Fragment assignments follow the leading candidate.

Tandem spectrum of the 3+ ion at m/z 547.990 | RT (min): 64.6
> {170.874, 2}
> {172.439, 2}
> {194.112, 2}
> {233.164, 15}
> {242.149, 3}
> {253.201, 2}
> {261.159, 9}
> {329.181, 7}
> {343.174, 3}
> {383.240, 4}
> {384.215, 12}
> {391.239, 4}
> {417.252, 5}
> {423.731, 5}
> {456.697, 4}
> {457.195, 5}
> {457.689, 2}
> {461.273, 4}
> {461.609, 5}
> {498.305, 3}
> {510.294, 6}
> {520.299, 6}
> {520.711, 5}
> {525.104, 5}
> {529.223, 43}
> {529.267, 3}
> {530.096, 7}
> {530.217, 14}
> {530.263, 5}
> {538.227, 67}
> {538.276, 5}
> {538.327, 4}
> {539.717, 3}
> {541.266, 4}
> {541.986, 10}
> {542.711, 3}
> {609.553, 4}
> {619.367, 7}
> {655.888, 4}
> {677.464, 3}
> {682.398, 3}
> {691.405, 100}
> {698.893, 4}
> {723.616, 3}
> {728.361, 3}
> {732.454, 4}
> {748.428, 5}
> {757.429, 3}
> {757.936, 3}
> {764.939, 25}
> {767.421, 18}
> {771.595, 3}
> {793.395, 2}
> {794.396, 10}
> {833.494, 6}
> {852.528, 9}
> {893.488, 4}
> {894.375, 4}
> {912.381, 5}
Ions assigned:
y3: 383.240
y4: 520.299
y5: 619.367
y6: 732.454
y7: 833.494
y7++: 417.252
y11++: 655.888
y12++: 691.405
y12+++: 461.273
y13++: 764.939
y13+++: 510.294
b2: 261.159
b12++: 698.893
b13++: 748.428
y12-H2O++: 682.398
b8-NH3: 893.488
a2: 233.164
parent-H2O+++: 541.986
y12+++ 13C: 461.609
Top hit: LFAQHIVTIVHHVK 99%
Protein: Thyroid hormone receptor-associated protein 3 (Thrap3, Q569Z6)
Residues: 623-636
Protein's organism: Mus musculus

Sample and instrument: Derived from Mus musculus. The sample: strain: mouse embryonic stem cells; material: nuclear extract; treatment: DSSO cross-linking; extract: anti-ARID1A immunoprecipitation, high-pH reversed-phase fractionated. Proteolysis: trypsin. Instrument and fragmentation method: Orbitrap Fusion Lumos, CID.